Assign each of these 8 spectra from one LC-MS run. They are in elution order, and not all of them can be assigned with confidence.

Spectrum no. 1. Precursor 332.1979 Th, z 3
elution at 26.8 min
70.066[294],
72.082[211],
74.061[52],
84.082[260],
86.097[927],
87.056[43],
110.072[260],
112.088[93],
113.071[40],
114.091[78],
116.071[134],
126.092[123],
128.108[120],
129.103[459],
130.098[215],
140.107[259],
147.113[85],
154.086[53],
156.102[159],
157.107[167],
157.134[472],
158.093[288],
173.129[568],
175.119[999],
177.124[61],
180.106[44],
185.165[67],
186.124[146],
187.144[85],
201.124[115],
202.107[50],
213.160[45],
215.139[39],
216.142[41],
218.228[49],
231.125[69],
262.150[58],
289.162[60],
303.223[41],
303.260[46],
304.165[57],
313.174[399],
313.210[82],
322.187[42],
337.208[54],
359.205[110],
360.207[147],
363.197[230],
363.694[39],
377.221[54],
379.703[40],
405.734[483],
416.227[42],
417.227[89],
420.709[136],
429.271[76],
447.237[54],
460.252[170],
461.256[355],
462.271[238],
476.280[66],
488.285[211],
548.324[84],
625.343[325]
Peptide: ALGKHK(prop)ER (high, 90%)
Theoretical neutral mass: 993.5720 Da; Backbone bonds with an ion: 7 of 7; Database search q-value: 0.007
Matched peaks:
  175.119 y1
  86.097 imm(L/I)
  405.734 y6^2
  157.134 a2
  313.174 y4^2
  625.343 y4
  158.093 y1-17
  84.082 imm(K-17)
  110.072 imm(H)
  462.271 y7^2
  488.285 y3
  186.124 int. GK
  112.088 imm(R-17)
  304.165 y2
  337.208 b6-18^2
  377.221 y5^2
  322.187 int. HK(prop)

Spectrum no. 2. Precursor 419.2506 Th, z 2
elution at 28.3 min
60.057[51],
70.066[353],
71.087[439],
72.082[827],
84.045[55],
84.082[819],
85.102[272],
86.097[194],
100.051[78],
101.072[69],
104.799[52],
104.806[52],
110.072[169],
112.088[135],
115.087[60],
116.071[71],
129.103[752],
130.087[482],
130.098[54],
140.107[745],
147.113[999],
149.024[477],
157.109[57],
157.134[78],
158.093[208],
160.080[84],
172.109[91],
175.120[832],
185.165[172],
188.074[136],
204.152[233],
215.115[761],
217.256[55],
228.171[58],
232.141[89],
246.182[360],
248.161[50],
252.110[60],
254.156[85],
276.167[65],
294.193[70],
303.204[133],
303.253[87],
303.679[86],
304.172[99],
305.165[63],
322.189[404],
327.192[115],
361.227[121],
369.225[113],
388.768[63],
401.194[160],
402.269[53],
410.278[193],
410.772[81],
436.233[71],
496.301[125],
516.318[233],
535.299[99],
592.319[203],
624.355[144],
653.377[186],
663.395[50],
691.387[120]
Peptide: K(prop)HNVGVK (moderate, 80%); or (prop)-KHNVGVK (very low, 10%)
The peaks do not settle the modification site.
Matched peaks (best match):
  147.113 y1
  72.082 imm(V)
  84.082 imm(K-17)
  129.103 y1-18
  130.087 y1-17
  322.189 b2
  246.182 y2
  516.318 y5
  592.319 b5
  653.377 y6
  110.072 imm(H)
  303.204 y3
  691.387 b6
  327.192 y6^2
  304.172 b2-18
  535.299 b4
  157.134 a1
  436.233 b3
  294.193 a2
  305.165 b2-17
  228.171 y2-18
  402.269 y4
  663.395 a6

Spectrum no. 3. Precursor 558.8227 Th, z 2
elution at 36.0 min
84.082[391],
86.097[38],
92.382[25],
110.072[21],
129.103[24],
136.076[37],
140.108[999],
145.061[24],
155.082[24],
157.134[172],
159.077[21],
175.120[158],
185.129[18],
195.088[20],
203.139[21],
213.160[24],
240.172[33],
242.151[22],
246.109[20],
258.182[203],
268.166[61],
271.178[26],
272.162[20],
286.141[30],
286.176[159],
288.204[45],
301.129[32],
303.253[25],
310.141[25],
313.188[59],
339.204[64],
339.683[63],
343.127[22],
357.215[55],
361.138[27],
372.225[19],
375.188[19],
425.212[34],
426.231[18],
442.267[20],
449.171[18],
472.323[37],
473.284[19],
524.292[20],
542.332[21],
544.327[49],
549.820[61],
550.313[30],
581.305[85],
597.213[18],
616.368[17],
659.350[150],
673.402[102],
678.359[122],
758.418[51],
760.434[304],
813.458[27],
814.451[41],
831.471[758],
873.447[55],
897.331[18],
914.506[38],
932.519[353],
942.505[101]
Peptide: K(prop)TASNSK(prop)LR (moderate, 80%); or (prop)-KTASNSK(prop)LR (very low, 5%)
The peaks do not settle the modification site.
Matched peaks (best match):
  831.471 y7
  932.519 y8
  760.434 y6
  258.182 a2
  157.134 a1
  286.176 b2
  175.120 y1
  673.402 y5
  339.204 b3-18
  268.166 b2-18
  549.820 p-18^2
  357.215 b3
  288.204 y2
  814.451 y7-17
  86.097 imm(L/I)
  914.506 y8-18
  472.323 y3
  550.313 p-17^2
  813.458 y7-18
  271.178 y2-17
  159.077 int. AS
  542.332 y4-17
  272.162 int. SK(prop)

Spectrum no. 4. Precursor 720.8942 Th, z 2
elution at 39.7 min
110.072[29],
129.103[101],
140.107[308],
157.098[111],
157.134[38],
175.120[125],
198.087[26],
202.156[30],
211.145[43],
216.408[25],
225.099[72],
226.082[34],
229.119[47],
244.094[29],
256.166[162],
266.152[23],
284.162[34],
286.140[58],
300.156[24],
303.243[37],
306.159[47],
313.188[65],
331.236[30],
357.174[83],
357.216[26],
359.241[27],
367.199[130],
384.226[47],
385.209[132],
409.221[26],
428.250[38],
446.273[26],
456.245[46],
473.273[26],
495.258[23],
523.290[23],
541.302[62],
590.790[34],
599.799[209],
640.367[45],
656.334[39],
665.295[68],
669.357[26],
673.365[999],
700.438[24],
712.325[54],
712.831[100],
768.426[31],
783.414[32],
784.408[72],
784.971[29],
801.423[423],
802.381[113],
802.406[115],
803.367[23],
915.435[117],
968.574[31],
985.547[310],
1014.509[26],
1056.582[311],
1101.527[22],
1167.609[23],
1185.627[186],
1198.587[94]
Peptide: VGVEAK(lac)QPNSAIR (moderate, 75%); or other (very low, 25%)
Matched peaks:
  1056.582 y9
  985.547 y8
  1185.627 y10
  256.166 b3
  385.209 b4
  367.199 b4-18
  175.120 y1
  157.098 b2
  129.103 a2
  286.140 int. GVE
  456.245 b5
  428.250 a5
  359.241 y3
  446.273 y4
  357.216 a4
  300.156 int. VEA
  1167.609 y10-18

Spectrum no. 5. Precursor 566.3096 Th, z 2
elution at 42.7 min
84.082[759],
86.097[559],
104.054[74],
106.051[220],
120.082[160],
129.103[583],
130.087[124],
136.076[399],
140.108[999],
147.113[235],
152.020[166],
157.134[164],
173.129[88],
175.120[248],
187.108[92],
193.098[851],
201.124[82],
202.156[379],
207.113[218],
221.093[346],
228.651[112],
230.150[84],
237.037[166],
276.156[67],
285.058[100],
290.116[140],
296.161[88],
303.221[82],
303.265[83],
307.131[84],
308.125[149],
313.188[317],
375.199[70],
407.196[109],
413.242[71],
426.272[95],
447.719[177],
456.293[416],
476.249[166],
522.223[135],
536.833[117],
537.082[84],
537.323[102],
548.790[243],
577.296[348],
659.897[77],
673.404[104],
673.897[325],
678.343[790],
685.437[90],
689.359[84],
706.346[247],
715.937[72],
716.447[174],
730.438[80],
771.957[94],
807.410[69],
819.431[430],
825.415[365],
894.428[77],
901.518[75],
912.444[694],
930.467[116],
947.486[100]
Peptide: K(prop)QIK(prop)DMEK (high, 90%)
Theoretical neutral mass: 1130.6005 Da; Backbone bonds with an ion: 7 of 7; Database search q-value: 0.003
Matched peaks:
  84.082 imm(K-17)
  129.103 y1-18
  86.097 imm(L/I)
  819.431 y6
  313.188 b2
  706.346 y5
  147.113 y1
  157.134 a1
  522.223 y4
  130.087 y1-17
  930.467 y7-17
  407.196 y3
  947.486 y7
  426.272 b3
  296.161 b2-17
  104.054 imm(M)
  276.156 y2

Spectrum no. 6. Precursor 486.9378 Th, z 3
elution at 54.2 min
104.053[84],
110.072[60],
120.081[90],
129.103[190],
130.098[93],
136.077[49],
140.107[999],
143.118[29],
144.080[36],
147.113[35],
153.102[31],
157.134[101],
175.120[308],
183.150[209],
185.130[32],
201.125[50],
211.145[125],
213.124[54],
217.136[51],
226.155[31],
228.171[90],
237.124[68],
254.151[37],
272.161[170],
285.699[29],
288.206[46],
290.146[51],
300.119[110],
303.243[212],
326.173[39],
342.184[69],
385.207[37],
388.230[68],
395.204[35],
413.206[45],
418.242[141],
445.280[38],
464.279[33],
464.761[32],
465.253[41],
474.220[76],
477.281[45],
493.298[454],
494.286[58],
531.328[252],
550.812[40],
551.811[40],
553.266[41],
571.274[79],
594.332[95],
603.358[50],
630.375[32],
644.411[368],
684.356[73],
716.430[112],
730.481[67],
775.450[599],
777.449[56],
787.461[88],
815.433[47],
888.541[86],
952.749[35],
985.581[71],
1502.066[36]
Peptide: SK(prop)SDPIMLLKDR (high, 85%); or other (very low, 15%)
Theoretical neutral mass: 1457.7912 Da; Backbone bonds with an ion: 10 of 11; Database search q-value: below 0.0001
Matched peaks:
  775.450 y6
  493.298 y8^2
  644.411 y5
  175.120 y1
  531.328 y4
  183.150 int. PI-28
  272.161 b2
  418.242 y3
  211.145 int. PI
  300.119 int. SDP
  594.332 y10^2
  888.541 y7
  104.053 imm(M)
  571.274 b5
  474.220 b4
  684.356 b6
  985.581 y8
  342.184 int. PIM
  388.230 y6^2
  290.146 y2
  413.206 int. SDPI
  553.266 b5-18
  550.812 y9^2
  326.173 int. DPI
  254.151 b2-18

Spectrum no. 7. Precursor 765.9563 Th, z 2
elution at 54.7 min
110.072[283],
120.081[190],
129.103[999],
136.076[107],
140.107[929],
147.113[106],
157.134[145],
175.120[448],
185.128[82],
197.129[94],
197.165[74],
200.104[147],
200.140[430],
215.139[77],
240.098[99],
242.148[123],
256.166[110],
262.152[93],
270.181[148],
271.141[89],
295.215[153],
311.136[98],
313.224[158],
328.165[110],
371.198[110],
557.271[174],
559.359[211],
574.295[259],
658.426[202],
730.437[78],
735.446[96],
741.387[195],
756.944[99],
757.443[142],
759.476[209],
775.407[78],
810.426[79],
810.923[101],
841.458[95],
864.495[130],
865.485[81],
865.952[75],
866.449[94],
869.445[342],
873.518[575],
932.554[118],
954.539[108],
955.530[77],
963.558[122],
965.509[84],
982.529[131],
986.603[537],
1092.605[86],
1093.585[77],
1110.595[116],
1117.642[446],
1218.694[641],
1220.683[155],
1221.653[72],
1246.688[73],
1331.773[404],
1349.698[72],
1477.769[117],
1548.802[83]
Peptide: AKLTMLNTVSK(prop)IR (high, 90%)
Theoretical neutral mass: 1529.8963 Da; Backbone bonds with an ion: 10 of 12; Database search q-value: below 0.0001
Matched peaks:
  1218.694 y10
  873.518 y7
  986.603 y8
  175.120 y1
  1117.642 y9
  200.140 b2
  1331.773 y11
  559.359 y4
  759.476 y6
  658.426 y5
  313.224 b3
  295.215 b3-18
  757.443 p-17^2
  954.539 b9-18
  197.129 int. LT-18
  730.437 y12^2
  955.530 b9-17
  215.139 int. LT

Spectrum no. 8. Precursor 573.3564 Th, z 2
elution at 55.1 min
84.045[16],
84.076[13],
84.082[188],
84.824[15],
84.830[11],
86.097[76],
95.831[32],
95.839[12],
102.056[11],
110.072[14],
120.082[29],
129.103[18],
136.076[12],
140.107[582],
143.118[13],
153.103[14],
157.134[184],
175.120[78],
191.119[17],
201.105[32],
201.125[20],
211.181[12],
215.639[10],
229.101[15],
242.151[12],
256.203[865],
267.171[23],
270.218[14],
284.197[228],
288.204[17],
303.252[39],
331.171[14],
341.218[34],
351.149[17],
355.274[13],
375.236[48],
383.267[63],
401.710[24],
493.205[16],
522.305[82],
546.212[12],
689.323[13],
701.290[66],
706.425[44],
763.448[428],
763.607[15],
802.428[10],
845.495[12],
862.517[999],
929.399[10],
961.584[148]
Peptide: K(prop)VVGK(prop)FSIR (high, 90%)
Theoretical neutral mass: 1144.6968 Da; Backbone bonds with an ion: 8 of 8; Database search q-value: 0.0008
Matched peaks:
  862.517 y7
  256.203 a2
  763.448 y6
  284.197 b2
  157.134 a1
  961.584 y8
  522.305 y4
  175.120 y1
  86.097 imm(L/I)
  383.267 b3
  375.236 y3
  706.425 y5
  341.218 int. VGK(prop)
  120.082 imm(F)
  267.171 b2-17
  201.125 int. SI
  288.204 y2
  355.274 a3
  845.495 y7-17
  242.151 int. GK(prop)

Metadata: Sample species: Homo sapiens. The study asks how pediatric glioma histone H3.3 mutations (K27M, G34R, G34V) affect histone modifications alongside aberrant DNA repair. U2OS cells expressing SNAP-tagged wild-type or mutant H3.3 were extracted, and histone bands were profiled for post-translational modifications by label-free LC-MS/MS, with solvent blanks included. Sample details: strain: U2OS; material: cells (histone gel bands from total extract). Proteolysis: trypsin. Which instrument and fragmentation? Q Exactive HF and HCD.